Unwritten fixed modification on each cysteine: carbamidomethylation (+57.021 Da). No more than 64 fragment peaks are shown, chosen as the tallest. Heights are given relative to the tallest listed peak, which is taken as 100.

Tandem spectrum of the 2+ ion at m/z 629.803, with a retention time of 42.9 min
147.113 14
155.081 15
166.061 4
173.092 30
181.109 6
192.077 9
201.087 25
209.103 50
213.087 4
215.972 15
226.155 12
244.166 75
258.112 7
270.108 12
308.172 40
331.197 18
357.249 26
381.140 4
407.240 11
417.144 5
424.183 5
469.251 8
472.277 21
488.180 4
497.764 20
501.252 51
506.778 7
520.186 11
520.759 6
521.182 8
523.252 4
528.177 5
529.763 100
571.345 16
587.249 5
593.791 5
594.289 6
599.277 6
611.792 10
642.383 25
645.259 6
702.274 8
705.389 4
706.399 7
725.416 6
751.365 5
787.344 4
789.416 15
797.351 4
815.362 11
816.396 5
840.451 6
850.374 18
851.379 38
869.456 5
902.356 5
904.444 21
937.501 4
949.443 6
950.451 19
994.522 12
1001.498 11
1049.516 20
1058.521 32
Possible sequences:
1. AEGPDM[Oxidation]AVDLPK [very high, 99%]
Chemical formula: C53H87N13O20S | Calculated monoisotopic mass: 1257.5911 Da | Matched intensity: 61% | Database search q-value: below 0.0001 | Protein match: AHNAK nucleoprotein (AHNAK, A0A3Q1NE82) | Location: 3285-3296 | Observed mass: 1257.591 Da | Order taken from the database: none
Labelled peaks: y1 at 147.113, y2 at 244.166, y3 at 357.249, y4 at 472.277, y5 at 571.345, y6 at 642.383, y7 at 789.416, y8 at 904.444, y9 at 1001.498, y9++ at 501.252, y10 at 1058.521, y10++ at 529.763, y11++ at 594.289, b2 at 201.087, b3 at 258.112, b9 at 902.356, y2-H2O at 226.155, y7-CH4SO at 725.416, y8-CH4SO at 840.451, y9-CH4SO at 937.501, y9-CH4SO++ at 469.251, y10-CH4SO at 994.522, y10-CH4SO++ at 497.764, y10-H2O++ at 520.759, a2 at 173.092, int(GP) at 155.081, int(PD) at 213.087, int(GPD) at 270.108, int(GPDM[Oxidation]) at 417.144, int(PDM[Oxidation]AVD) at 645.259

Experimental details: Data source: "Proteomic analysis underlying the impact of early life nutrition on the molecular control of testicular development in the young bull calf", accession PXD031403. The sample analysed here came from Bos taurus. Conditions of this sample: material: testes parenchyma. Proteins were digested with trypsin. The measurements used Q Exactive as the mass spectrometer and HCD for fragmentation.